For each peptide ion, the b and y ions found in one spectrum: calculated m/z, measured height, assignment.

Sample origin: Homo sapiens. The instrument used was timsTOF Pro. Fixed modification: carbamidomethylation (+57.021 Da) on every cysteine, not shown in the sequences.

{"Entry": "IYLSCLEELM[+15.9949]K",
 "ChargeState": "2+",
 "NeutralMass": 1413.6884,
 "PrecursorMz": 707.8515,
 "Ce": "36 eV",
 "MZ": [277.155, 294.148, 390.239, 407.232, 477.271, 536.275, 665.317, 778.401, 938.432, 1025.464, 1138.548, 1301.612],
 "h": [817, 624, 403, 115, 480, 855, 461, 615, 211, 999, 711, 221],
 "ion": ["b2", "y2", "b3", "y3", "b4", "y4", "y5", "y6", "y7", "y8", "y9", "y10"]}

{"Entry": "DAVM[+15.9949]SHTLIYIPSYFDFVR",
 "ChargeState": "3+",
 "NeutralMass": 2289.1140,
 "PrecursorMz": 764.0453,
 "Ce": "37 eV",
 "MZ": [274.187, 286.140, 421.256, 423.711, 433.175, 436.203, 492.745, 515.753, 536.283, 572.295, 574.276, 657.266, 679.345, 683.351, 758.314, 804.392, 846.414, 871.398, 933.446, 935.440, 984.482, 1030.499, 1143.583, 1147.545, 1260.629, 1306.647],
 "h": [228, 354, 421, 201, 299, 330, 193, 999, 220, 271, 220, 153, 283, 145, 181, 87, 130, 484, 240, 197, 531, 700, 197, 232, 252, 43],
 "ion": ["y2", "b3", "y3", "y6 2+", "b4", "b8 2+", "b9 2+", "y8 2+", "y4", "y9 2+", "b10 2+", "b6", "b12 2+", "y5", "b7", "b14 2+", "y6", "b8", "y7", "b16 2+", "b9", "y8", "y9", "b10", "b11", "y10"]}

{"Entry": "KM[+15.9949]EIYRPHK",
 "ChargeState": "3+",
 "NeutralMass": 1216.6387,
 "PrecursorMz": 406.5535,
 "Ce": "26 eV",
 "MZ": [276.138, 284.172, 341.167, 381.224, 405.180, 407.240, 419.218, 467.744, 471.761, 518.264, 536.274, 537.326, 545.279, 681.328, 700.389, 813.473, 837.429, 934.482, 942.516],
 "h": [290, 101, 93, 201, 294, 453, 352, 298, 341, 39, 186, 298, 201, 43, 999, 484, 213, 228, 163],
 "ion": ["b2", "y2", "b5 2+", "y3", "b3", "y6 2+", "b6 2+", "b7 2+", "y7 2+", "b4", "b8 2+", "y4", "y8 2+", "b5", "y5", "y6", "b6", "b7", "y7"]}

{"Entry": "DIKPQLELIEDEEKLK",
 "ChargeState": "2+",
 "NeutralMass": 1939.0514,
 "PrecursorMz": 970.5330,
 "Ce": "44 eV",
 "MZ": [357.213, 388.292, 517.334, 582.325, 646.377, 695.409, 761.404, 824.451, 890.447, 1003.531, 1245.657, 1358.741, 1583.853],
 "h": [999, 340, 659, 571, 406, 845, 626, 483, 736, 571, 604, 450, 648],
 "ion": ["b3", "y3", "y4", "b5", "y5", "b6", "y6", "b7", "y7", "y8", "y10", "y11", "y13"]}

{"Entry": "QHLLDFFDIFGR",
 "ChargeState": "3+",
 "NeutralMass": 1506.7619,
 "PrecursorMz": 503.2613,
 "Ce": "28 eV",
 "MZ": [304.164, 379.209, 492.293, 607.320, 754.388],
 "h": [373, 985, 999, 479, 626],
 "ion": ["y5 2+", "y3", "y4", "y5", "y6"]}

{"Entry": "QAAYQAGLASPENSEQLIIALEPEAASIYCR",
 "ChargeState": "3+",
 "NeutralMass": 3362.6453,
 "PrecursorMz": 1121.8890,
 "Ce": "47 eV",
 "MZ": [271.140, 434.203, 485.227, 498.213, 533.753, 562.262, 611.297, 633.299, 654.816, 690.321, 690.335, 698.329, 769.366, 803.405, 803.419, 840.403, 874.442, 961.474, 969.446, 988.512, 1066.499, 1089.049, 1195.541, 1245.613, 1301.612, 1308.625, 1379.662, 1492.746, 1517.687, 1605.831],
 "h": [341, 311, 377, 335, 574, 670, 281, 138, 437, 132, 174, 341, 281, 485, 78, 299, 999, 323, 221, 150, 856, 377, 239, 383, 66, 401, 66, 275, 144, 209],
 "ion": ["b3", "b4", "y8 2+", "y3", "y9 2+", "b5", "y4", "b6", "y11 2+", "b7", "y12 2+", "y5", "y6", "b8", "y14 2+", "y7", "b9", "b10", "y8", "y17 2+", "y9", "y19 2+", "y10", "y22 2+", "b13", "y11", "y12", "y13", "b15", "y14"]}

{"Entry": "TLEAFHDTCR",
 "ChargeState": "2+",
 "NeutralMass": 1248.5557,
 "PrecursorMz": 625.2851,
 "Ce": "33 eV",
 "MZ": [215.139, 335.150, 344.182, 415.219, 436.197, 551.224, 562.287, 688.283, 699.346, 835.352, 906.389, 1035.431, 1148.515],
 "h": [689, 207, 362, 517, 913, 568, 456, 999, 112, 448, 577, 233, 103],
 "ion": ["b2", "y2", "b3", "b4", "y3", "y4", "b5", "y5", "b6", "y6", "y7", "y8", "y9"]}

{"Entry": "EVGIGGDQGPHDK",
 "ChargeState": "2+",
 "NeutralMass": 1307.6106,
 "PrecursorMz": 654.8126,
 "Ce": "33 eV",
 "MZ": [262.140, 286.140, 399.199, 496.251, 553.273, 681.331, 796.358, 813.374, 853.380, 910.401, 910.427, 1023.485, 1080.507, 1162.512],
 "h": [682, 463, 81, 227, 999, 715, 357, 292, 520, 942, 97, 187, 471, 179],
 "ion": ["y2", "b3", "y3", "y4", "y5", "y6", "y7", "b9", "y8", "y9", "b10", "y10", "y11", "b12"]}

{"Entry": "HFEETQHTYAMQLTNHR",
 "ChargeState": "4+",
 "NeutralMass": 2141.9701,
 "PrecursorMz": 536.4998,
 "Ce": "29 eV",
 "MZ": [285.135, 312.178, 414.177, 426.221, 450.229, 455.196, 505.720, 527.268, 543.220, 587.252, 622.770, 640.353, 644.267, 686.333, 688.290, 768.411, 772.326, 899.452, 909.385, 970.489, 1010.433, 1133.552, 1244.533],
 "h": [276, 280, 289, 478, 320, 294, 500, 999, 232, 403, 557, 473, 245, 105, 92, 346, 372, 114, 123, 118, 105, 53, 193],
 "ion": ["b2", "y2", "b3", "y3", "y7 2+", "b7 2+", "b8 2+", "y4", "b4", "b9 2+", "b10 2+", "y5", "b5", "y11 2+", "b11 2+", "y6", "b6", "y7", "b7", "y8", "b8", "y9", "b10"]}

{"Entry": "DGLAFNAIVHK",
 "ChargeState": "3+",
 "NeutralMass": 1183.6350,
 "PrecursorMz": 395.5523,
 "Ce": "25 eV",
 "MZ": [284.172, 284.184, 286.140, 383.240, 496.324, 535.311, 567.361, 681.404, 689.325, 828.473],
 "h": [467, 348, 348, 999, 304, 489, 299, 277, 364, 141],
 "ion": ["y2", "y5 2+", "b3", "y3", "y4", "y10 2+", "y5", "y6", "b7", "y7"]}

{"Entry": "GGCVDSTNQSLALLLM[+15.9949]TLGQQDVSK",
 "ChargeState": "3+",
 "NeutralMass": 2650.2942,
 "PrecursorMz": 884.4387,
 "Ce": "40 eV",
 "MZ": [275.081, 333.213, 374.149, 381.193, 448.240, 489.176, 561.777, 576.299, 618.319, 677.256, 704.357, 731.403, 761.379, 874.463, 919.357, 975.511, 1119.474, 1122.546, 1190.511, 1303.595, 1348.714],
 "h": [799, 508, 541, 108, 999, 350, 566, 333, 691, 208, 308, 100, 982, 375, 241, 516, 383, 375, 283, 316, 316],
 "ion": ["b3", "y3", "b4", "y7 2+", "y4", "b5", "y10 2+", "y5", "y11 2+", "b7", "y6", "y13 2+", "y7", "y8", "b9", "y9", "b11", "y10", "b12", "b13", "y12"]}

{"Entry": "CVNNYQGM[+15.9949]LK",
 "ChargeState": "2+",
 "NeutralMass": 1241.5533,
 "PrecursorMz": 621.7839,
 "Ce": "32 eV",
 "MZ": [260.106, 260.197, 374.149, 464.254, 488.192, 592.312, 651.255, 755.376, 836.336, 869.419, 983.461, 1082.530],
 "h": [621, 567, 558, 522, 234, 351, 270, 864, 576, 108, 999, 90],
 "ion": ["b2", "y2", "b3", "y4", "b4", "y5", "b5", "y6", "b7", "y7", "y8", "y9"]}

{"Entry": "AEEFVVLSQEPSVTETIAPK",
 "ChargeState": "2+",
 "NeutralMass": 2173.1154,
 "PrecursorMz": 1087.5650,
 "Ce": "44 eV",
 "MZ": [244.166, 315.203, 330.130, 428.287, 477.198, 529.334, 576.266, 658.377, 675.335, 759.425, 788.419, 858.493, 875.451, 945.525, 1003.509, 1042.578, 1132.552, 1171.620, 1299.679, 1386.711, 1499.795, 1516.753],
 "h": [146, 983, 356, 324, 398, 173, 800, 68, 999, 141, 633, 277, 230, 209, 251, 340, 319, 303, 612, 220, 63, 167],
 "ion": ["y2", "y3", "b3", "y4", "b4", "y5", "b5", "y6", "b6", "y7", "b7", "y8", "b8", "y9", "b9", "y10", "b10", "y11", "y12", "y13", "y14", "b14"]}

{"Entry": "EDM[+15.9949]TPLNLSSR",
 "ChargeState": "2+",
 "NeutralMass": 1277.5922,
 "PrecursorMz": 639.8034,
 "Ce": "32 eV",
 "MZ": [262.151, 349.183, 392.112, 462.267, 493.160, 576.310, 590.213, 689.394, 786.447, 817.340, 887.495, 930.424, 1034.530, 1104.488],
 "h": [391, 433, 692, 978, 140, 755, 210, 671, 999, 328, 566, 321, 84, 342],
 "ion": ["y2", "y3", "b3", "y4", "b4", "y5", "b5", "y6", "y7", "b7", "y8", "b8", "y9", "b10"]}